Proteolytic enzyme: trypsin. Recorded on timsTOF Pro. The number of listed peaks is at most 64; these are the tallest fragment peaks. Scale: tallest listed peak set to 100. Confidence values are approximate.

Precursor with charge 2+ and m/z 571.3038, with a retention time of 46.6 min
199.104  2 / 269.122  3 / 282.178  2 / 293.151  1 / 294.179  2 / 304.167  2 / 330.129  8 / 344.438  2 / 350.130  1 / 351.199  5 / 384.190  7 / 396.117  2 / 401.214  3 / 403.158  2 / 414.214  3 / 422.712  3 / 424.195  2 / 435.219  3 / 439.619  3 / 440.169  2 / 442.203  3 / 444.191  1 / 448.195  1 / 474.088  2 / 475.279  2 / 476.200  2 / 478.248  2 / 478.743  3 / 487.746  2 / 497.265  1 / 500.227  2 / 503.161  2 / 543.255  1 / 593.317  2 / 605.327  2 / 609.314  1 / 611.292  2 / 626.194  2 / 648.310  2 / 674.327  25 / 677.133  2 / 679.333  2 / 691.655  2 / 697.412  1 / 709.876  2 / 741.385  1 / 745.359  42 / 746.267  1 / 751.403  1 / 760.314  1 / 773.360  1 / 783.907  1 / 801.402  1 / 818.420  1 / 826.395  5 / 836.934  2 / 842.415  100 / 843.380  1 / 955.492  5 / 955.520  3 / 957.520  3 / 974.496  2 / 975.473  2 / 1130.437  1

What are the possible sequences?
SVLPAC[Carbamidomethyl]LPER, 99%

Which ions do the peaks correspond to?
{"b3-H2O": 282.178, "y2": 304.167, "y3-NH3": 384.190, "y3": 401.214, "y8(2+)": 478.248, "y4-NH3": 497.265, "y5": 674.327, "b7": 741.385, "y6": 745.359, "y7": 842.415, "y8": 955.492}